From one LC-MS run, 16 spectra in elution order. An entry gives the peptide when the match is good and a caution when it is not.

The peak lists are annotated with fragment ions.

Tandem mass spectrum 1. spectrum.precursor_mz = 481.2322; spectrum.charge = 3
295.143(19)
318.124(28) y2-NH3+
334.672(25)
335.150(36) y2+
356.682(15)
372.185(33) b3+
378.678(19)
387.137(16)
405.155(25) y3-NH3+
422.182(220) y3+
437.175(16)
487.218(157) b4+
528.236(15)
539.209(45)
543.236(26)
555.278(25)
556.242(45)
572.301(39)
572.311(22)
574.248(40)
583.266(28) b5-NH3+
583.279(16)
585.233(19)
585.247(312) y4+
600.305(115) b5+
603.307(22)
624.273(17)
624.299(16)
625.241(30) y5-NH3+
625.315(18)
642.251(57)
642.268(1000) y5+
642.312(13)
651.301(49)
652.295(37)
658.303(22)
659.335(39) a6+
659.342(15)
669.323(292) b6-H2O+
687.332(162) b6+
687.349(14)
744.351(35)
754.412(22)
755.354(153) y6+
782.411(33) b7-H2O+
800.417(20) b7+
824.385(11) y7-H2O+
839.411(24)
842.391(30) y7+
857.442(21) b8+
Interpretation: GK[Carbamidomethyl]EDLSLGYSC[Carbamidomethyl]R
Confidence: tentative, 45%
Other contenders: [Carbamidomethyl]-GKEDLSLGYSC[Carbamidomethyl]R [speculative, 25%]

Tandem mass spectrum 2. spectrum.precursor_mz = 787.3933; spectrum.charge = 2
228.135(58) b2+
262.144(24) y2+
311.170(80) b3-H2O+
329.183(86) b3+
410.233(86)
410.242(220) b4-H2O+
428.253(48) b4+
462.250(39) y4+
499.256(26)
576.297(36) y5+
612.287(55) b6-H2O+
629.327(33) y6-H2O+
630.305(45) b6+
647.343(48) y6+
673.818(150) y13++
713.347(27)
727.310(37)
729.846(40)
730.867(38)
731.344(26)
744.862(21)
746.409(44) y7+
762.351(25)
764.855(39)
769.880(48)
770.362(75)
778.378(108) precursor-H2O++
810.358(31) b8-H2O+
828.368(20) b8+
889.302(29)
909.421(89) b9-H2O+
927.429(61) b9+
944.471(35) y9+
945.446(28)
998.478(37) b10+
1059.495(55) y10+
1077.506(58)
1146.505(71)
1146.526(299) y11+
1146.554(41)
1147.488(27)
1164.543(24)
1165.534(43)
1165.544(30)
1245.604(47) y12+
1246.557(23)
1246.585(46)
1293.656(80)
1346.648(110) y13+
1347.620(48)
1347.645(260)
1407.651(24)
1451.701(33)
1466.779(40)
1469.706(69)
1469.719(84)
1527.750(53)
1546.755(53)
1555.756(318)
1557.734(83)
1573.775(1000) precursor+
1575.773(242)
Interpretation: NITVSDDT[Dehydrated]VANTVDK
Confidence: speculative, 25%
Other contenders: NITVSDD[Dehydrated]TVANTVDK [speculative, 25%]; NITVS[Dehydrated]DDTVANTVDK [speculative, 25%]; NITVSD[Dehydrated]DTVANTVDK [speculative, 10%]

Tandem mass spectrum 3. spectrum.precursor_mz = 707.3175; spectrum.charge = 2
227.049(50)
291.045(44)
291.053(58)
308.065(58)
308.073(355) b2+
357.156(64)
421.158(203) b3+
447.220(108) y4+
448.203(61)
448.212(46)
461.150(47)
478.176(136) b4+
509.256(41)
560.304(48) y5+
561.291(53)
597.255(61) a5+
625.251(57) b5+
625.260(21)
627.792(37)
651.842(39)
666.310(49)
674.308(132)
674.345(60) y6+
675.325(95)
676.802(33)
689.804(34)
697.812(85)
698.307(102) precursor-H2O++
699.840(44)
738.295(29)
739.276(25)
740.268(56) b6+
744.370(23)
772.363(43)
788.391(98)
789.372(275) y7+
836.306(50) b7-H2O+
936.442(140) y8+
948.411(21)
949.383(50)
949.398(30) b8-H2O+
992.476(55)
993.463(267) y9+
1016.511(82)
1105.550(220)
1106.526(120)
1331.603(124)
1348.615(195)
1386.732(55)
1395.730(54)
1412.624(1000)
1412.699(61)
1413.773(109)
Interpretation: C[Carbamidomethyl]M[Oxidation]LGFN[Deamidated]NINDAK
Confidence: fair, 65%
Other contenders: C[Carbamidomethyl]M[Oxidation]LGFNNIN[Deamidated]DAK [speculative, 15%]; C[Carbamidomethyl]M[Oxidation]LGFNN[Deamidated]INDAK [speculative, 10%]; C[Carbamidomethyl]M[Oxidation]LGFNNINDAK at M+1 [speculative, 5%]

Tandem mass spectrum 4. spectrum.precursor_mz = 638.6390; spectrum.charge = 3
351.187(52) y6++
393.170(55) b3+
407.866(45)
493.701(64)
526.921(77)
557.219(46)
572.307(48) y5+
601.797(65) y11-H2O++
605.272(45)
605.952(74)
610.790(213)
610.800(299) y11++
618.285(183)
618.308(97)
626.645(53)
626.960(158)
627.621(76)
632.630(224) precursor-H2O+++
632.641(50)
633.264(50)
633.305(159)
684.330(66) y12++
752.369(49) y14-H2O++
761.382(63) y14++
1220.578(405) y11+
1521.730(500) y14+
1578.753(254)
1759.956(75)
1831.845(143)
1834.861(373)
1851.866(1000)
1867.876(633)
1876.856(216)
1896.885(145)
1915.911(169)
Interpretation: QYTPGFPGDLIEDGPKR, carrying an aluminium ion in place of three protons (+23.958 Da) at an undetermined site
Confidence: tentative, 40%
Other contenders: -

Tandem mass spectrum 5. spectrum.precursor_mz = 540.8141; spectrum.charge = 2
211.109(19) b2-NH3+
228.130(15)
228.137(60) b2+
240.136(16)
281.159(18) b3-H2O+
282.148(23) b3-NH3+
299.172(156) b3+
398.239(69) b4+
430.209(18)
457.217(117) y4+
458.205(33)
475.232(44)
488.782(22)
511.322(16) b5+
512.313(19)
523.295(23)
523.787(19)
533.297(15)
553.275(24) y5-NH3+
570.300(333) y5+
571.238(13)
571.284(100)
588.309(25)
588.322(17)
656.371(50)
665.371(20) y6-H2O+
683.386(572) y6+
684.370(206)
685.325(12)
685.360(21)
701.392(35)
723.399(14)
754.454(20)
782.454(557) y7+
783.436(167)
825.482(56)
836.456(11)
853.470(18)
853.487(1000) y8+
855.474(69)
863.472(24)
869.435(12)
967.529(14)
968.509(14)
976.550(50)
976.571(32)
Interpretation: NLAVLLD[Dehydrated]ANR
Confidence: fair, 80%
Other contenders: -

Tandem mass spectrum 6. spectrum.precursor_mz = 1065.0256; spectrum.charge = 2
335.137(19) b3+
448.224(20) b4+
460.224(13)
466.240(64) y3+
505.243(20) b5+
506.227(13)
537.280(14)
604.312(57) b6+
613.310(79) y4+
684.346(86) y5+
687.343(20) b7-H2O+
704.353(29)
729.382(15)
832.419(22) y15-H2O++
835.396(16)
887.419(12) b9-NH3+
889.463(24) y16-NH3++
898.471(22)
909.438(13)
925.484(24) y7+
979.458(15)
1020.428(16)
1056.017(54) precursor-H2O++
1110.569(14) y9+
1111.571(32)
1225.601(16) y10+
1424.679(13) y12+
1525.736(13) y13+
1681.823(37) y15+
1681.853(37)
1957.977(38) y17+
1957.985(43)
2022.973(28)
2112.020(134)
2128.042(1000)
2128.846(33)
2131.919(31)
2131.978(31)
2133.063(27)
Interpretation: GNYIGVTQAN[Deamidated]GQQLAFYQR
Confidence: firm, 98%
Other contenders: -

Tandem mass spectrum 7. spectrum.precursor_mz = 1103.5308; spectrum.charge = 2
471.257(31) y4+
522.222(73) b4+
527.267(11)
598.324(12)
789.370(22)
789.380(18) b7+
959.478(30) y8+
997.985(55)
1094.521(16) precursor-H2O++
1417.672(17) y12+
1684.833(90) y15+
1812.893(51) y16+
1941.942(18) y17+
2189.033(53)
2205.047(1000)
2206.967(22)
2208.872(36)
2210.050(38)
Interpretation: YTEQPGIWNGTPYEVVQD[Dehydrated]K
Confidence: speculative, 35%
Other contenders: -

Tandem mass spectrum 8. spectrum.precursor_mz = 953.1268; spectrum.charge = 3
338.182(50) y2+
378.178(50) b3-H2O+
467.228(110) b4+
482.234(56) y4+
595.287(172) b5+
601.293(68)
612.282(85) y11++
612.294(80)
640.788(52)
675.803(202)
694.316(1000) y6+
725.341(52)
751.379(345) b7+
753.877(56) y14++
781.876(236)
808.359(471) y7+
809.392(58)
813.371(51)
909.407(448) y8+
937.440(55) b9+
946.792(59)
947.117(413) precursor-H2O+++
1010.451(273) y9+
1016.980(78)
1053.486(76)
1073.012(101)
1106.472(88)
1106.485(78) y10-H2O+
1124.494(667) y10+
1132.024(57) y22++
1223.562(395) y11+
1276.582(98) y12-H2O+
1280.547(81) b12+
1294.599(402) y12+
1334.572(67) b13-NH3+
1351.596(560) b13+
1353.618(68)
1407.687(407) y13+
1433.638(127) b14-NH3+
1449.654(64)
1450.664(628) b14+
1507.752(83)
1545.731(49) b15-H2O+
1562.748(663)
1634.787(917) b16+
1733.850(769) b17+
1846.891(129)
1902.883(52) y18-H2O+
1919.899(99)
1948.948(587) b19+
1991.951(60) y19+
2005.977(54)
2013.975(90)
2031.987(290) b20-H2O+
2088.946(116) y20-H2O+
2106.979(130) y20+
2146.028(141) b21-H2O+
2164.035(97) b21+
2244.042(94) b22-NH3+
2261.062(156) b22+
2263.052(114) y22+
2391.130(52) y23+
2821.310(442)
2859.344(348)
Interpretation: FTFAQGVDAN[Deamidated]NNAVIAVNTTNPDGSYR
Confidence: speculative, 30%
Other contenders: FTFAQGVDANN[Deamidated]NAVIAVNTTNPDGSYR [speculative, 25%]; FTFAQGVDANNN[Deamidated]AVIAVNTTNPDGSYR [speculative, 25%]; FTFAQGVDANNNAVIAVNTTNPDGSYR at M+1 [speculative, 10%]

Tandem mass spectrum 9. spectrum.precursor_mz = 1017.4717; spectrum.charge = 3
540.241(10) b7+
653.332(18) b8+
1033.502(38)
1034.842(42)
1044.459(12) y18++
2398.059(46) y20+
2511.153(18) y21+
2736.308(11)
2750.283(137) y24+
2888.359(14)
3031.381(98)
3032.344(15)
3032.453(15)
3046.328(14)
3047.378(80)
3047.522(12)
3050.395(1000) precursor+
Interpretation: GGGEPAAIYFDNSQTGW[Oxidation]YLGM[Oxidation]DKDGQLK
Confidence: speculative, 30%
Other contenders: -

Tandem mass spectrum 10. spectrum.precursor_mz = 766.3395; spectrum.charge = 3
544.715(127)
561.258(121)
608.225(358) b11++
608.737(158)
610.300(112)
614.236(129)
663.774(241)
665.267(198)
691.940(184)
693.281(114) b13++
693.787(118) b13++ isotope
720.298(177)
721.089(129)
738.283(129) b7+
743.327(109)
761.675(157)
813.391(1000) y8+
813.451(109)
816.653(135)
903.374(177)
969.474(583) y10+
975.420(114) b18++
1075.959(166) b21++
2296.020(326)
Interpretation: DNGHQGEW[Dioxidation]MAGLGVGFNFGGSK
Confidence: speculative, 25%
Other contenders: DNGHQGEWM[Dioxidation]AGLGVGFNFGGSK [speculative, 15%]

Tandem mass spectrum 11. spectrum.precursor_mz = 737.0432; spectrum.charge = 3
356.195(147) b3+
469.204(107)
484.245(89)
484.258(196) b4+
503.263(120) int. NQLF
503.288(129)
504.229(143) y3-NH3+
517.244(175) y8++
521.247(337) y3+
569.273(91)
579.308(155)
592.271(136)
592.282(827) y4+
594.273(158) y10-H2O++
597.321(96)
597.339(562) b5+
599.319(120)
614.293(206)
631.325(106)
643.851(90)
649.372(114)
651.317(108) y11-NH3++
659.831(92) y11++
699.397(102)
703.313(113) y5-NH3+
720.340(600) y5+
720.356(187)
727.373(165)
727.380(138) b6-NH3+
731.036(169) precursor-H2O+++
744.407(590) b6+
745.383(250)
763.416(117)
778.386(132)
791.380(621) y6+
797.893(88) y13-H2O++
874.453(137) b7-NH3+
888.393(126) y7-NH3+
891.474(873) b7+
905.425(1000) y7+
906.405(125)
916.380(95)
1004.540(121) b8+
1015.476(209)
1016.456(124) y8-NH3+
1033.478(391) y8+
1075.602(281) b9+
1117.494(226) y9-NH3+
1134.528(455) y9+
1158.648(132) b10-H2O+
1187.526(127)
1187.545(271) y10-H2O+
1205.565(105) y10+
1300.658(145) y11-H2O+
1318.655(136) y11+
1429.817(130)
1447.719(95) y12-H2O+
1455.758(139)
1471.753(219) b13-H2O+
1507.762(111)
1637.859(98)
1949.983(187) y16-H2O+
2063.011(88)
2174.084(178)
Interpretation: IQNQLFFIATQNAQAW[Dioxidation]QR
Confidence: good, 85%
Other contenders: -

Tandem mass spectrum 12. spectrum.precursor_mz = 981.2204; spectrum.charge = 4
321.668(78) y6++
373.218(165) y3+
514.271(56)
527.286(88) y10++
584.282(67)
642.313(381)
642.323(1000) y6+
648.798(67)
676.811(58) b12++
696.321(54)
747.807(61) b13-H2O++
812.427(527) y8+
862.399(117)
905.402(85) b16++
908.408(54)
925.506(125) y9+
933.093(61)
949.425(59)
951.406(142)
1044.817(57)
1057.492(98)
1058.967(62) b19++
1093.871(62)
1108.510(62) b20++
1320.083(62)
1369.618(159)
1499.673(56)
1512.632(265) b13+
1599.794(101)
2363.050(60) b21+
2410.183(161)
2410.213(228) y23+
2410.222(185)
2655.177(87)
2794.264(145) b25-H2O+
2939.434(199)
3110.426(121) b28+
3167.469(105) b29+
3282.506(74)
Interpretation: KIDEN[Deamidated]GYMTIEGC[Carbamidomethyl]PISSYGVFQYSAGQLGLPGDPTR
Confidence: fair, 75%
Other contenders: -

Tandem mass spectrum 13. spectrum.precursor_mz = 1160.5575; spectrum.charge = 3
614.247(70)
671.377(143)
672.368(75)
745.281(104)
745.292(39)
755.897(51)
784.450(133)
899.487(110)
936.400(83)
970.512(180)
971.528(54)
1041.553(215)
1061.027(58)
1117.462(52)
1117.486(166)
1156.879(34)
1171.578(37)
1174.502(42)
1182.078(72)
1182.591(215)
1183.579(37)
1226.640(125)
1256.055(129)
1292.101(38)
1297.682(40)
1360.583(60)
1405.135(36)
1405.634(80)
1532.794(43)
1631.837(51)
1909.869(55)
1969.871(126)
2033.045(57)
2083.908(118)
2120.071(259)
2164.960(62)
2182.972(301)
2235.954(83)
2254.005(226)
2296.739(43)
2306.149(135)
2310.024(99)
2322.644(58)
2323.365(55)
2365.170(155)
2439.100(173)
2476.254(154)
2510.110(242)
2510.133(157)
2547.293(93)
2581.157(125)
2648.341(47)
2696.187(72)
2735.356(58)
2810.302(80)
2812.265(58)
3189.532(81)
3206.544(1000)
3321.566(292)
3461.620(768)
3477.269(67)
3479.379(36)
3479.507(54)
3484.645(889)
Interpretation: unknown

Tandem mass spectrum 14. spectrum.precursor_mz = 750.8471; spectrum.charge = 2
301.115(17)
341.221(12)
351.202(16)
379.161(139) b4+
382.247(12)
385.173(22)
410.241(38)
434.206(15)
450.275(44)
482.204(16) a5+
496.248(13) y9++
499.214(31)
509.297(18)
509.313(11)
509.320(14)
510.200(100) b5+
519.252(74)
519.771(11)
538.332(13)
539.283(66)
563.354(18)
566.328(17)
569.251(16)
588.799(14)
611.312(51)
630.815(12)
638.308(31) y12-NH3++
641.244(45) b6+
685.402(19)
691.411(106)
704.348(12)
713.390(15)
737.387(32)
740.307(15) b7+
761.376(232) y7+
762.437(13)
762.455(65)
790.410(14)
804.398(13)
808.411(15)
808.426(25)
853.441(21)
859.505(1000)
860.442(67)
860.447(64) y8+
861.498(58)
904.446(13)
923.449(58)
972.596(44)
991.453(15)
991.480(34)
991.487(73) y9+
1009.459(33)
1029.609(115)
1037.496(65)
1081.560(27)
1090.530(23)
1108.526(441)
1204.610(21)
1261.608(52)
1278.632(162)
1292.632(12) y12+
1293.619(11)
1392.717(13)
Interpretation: GELGMMVGTLEEGR with a sodium ion in place of a proton (+21.982 Da) (unlocalised)
Confidence: tentative, 40%
Other contenders: -

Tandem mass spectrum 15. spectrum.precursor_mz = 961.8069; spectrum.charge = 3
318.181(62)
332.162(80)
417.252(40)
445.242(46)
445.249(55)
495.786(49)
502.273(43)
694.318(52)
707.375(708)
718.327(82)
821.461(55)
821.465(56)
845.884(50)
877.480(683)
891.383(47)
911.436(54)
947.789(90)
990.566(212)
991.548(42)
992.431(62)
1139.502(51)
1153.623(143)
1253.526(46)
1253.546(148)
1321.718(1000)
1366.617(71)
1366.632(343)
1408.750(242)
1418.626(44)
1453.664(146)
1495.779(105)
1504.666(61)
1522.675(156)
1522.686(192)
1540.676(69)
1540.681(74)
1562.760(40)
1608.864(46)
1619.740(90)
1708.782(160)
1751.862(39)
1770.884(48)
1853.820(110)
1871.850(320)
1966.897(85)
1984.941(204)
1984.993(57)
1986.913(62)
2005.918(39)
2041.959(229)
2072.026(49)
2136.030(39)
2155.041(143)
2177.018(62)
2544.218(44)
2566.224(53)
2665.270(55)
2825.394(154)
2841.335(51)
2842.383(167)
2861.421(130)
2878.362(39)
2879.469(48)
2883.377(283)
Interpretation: unidentified

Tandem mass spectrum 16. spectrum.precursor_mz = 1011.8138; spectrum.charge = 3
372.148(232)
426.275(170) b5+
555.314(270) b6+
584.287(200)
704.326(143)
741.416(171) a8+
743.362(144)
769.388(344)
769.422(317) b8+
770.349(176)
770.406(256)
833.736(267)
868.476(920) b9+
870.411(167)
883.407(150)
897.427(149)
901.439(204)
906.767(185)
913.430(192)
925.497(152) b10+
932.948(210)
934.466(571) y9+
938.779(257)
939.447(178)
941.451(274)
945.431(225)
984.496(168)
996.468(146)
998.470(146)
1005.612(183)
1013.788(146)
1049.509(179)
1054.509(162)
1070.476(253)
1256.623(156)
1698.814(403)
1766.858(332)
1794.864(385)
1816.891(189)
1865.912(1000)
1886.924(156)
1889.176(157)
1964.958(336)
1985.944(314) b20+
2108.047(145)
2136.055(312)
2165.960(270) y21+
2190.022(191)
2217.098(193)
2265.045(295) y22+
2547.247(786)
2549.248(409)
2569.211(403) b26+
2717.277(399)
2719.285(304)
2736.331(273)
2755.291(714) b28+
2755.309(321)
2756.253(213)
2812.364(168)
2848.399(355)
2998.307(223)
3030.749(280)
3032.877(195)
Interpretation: GLALAEDVVGSAGDLFDYAVNGVQNAADLF + a sodium ion in place of a proton (+21.982 Da) (site open)
Confidence: tentative, 40%
Other contenders: -

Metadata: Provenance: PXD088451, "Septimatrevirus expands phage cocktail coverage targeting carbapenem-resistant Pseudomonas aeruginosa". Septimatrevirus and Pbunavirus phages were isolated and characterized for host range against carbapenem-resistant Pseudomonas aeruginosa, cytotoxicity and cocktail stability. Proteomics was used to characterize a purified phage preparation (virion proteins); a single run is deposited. Peptides were produced with trypsin as the protease. Instrument for these spectra: timsTOF HT.